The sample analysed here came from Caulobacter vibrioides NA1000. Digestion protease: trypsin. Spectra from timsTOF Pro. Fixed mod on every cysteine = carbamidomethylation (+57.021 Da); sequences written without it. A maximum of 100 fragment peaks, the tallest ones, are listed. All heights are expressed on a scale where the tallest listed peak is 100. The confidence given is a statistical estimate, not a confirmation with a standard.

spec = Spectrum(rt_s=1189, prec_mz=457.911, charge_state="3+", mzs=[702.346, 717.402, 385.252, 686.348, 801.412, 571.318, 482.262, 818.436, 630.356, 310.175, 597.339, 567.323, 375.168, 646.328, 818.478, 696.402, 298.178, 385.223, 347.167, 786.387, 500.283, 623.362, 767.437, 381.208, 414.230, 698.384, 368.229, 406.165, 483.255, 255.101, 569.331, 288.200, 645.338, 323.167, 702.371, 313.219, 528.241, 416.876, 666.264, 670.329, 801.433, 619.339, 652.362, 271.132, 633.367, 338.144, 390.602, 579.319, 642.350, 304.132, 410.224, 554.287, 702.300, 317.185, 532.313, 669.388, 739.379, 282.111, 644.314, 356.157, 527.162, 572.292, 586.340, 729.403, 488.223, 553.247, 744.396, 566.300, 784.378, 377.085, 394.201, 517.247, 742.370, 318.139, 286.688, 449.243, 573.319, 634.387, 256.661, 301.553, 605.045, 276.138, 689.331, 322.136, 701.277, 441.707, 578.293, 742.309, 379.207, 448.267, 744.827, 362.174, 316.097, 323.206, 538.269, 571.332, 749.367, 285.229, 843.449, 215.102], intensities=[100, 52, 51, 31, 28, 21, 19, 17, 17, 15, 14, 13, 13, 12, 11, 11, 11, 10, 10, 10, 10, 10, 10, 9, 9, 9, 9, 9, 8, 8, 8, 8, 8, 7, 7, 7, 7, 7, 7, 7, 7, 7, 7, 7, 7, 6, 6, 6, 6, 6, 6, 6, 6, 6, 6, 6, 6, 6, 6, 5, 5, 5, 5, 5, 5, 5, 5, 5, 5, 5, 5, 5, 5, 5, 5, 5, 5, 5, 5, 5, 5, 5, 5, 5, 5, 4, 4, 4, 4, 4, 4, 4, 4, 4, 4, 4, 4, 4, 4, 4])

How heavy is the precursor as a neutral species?
From (m/z − 1.00728) × 3 we get 1370.711 Da.

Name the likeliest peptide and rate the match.
1. KALNGTTDADPIR, 0.99

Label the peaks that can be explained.
y2 +IR = 288.20, y3 +P = 385.25, y4 +D = 500.28, y5 +A = 571.32, y6 +D = 686.35, y7 2+ +T = 394.20, b3 +KAL = 313.22, b8 = 801.41, y3-NH3 = 368.23, y4-NH3 = 483.26, y5-NH3 = 554.29, y11-NH3 2+ = 578.29, b6-H2O = 567.32, b8-NH3 = 784.38, a3 = 285.23